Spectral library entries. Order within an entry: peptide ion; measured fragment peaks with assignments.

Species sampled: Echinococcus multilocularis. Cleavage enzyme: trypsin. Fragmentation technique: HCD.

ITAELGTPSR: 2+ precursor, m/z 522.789
84.045 9 E-H2O immonium
84.082 20
86.097 100 L/I immonium
102.056 7 E immonium
110.072 14
112.087 7 R-NH3 immonium
120.081 9
129.103 43
130.086 7
136.076 15
142.123 13
147.113 15
169.134 7
173.092 17 int(TA)
175.119 30 y1
183.114 6
187.144 30 a2
197.129 27 b2-H2O
200.138 7
201.087 8 int(AE)
201.123 17
209.092 6
215.138 19 b2
226.118 8
244.166 26
268.165 14 b3-H2O
296.198 6
302.136 9 int(TAE)
302.631 18
302.674 12
342.177 14 y3-NH3
359.203 13 y3
415.217 9 b4
499.262 7 y5-H2O
517.274 40 y5
558.294 12
630.357 30 y6
759.407 17 y7
830.437 28 y8
931.480 14 y9
Confidence: 99%

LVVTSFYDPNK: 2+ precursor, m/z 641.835
102.055 14
104.053 22
110.072 24
120.081 75 F immonium
129.102 41 y1-H2O
131.082 15
136.076 34 Y immonium
141.102 26
147.113 18 y1
159.076 13
159.092 17
160.079 24
169.098 21
173.129 16
175.119 48
185.165 100 a2
201.123 20
205.100 14
212.103 18
213.160 66 b2
302.116 17
302.638 15
358.208 83 y3
472.243 14
473.236 16 y4
678.366 15
703.350 13
752.476 34
775.389 35
779.410 34
846.423 30
870.403 19 y7
892.490 16
908.566 13
943.477 48
951.610 29
971.444 20 y8
979.608 16
1050.561 21
1070.516 22 y9
Confidence: 99%

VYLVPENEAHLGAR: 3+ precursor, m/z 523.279
110.072 18 H immonium
120.081 12
129.102 30
136.076 100 Y immonium
157.133 15
175.119 40 y1
185.165 87 int(LV-CO)
199.108 25 int(PE-CO)
199.181 6
201.123 6
213.160 26 int(LV)
215.775 22
227.102 19 int(PE)
235.144 78 a2
249.160 13 int(YL-CO)
263.139 68 b2
277.156 14 int(YL)
302.667 7
303.177 19 y3
341.146 8 int(PEN)
342.201 13
376.222 16 b3
416.262 13 y4
434.225 6 y8^2
478.228 16
489.741 6 y9-H2O^2
547.273 37 y10^2
553.321 24 y5
591.309 17
624.359 23 y6
704.393 15
753.399 12 y7
814.441 8
815.436 12 b7
833.436 50
867.442 35 y8
932.505 11
996.480 20 y9
1007.452 7
1093.535 25 y10
Confidence: 99%